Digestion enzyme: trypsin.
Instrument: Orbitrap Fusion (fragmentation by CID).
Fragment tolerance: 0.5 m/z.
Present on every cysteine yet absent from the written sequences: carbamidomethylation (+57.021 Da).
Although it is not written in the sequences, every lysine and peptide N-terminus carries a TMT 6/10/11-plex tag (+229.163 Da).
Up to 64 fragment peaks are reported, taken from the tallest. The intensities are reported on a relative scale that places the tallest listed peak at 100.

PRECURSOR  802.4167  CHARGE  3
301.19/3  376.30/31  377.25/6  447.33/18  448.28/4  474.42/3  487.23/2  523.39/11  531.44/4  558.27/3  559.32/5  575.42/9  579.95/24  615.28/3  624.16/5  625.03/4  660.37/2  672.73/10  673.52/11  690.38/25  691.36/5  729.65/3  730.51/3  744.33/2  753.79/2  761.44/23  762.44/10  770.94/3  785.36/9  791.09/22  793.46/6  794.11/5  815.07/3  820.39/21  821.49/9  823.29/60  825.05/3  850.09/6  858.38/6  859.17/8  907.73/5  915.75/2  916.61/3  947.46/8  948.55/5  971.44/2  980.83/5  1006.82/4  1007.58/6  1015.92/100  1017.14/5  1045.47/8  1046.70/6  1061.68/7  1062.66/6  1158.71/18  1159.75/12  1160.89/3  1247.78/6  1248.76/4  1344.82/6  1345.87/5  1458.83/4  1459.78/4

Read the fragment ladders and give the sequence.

The 3+ precursor at m/z 802.4167 corresponds to a neutral mass of 2404.228 Da.

y ladder, read from the C-terminal end, beginning with water plus a proton (19.018):
y1 376.30: +357.28 = K(+229.16)
y2 447.33: +71.03 = A
y3 575.42: +128.09 = Q
y4 690.38: +114.96 = D
y5 761.44: +71.06 = A
y6 947.46: +186.02 = W
y7 1061.68: +114.22 = N
y8 1247.78: +186.10 = W
Intact peptide (MH+) less the final y ion: 1157.46 = a gap that this step does not resolve

From a start of one proton (1.007), the b ions read from the N-terminal end:
b 559.32: +558.31 = a gap that this step does not resolve
b 660.37: +101.05 = T
b 820.39: +160.02 = C(+57.02)
b 1045.47: +225.08 = tentatively P + Q, order unknown
b 1158.71: +113.24 = L/I
b 1344.82: +186.11 = W
b 1458.83: +114.01 = N

These singly charged ions give only part of the sequence: {558.31}TC{225.08}LWNWADQAK. Leu and Ile weigh the same, so both are written L.

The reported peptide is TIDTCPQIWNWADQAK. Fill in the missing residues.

558.31: [TMT6plex]-TID, 558.322 by calculation
225.08: PQ, 225.111 by calculation
Total: 2404.225 Da calculated, 2404.228 Da from the precursor.

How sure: 0.99
Peak identities: 1015.92 b15^2, 823.29 b11^2, 376.30 y1, 690.38 y4, 579.95 b8^2, 761.44 y5, 820.39 b5, 447.33 y2, 1158.71 b8, 1159.75 b8 13C, 523.39 b7^2, 762.44 y5 13C, 672.73 b9^2, 575.42 y3, 821.49 b5 13C, 1045.47 b7, 947.46 y6, 1061.68 y7, 1344.82 b9, 377.25 y1 13C, 793.46 y11^2, 858.38 b12^2, 1247.78 y8, 1345.87 b9 13C, 691.36 y4 13C, 948.55 y6 13C, 559.32 b3, 1248.76 y8 13C, 448.28 y2 13C, 1458.83 b10, 1459.78 b10 13C, 474.42 y6^2, 660.37 b4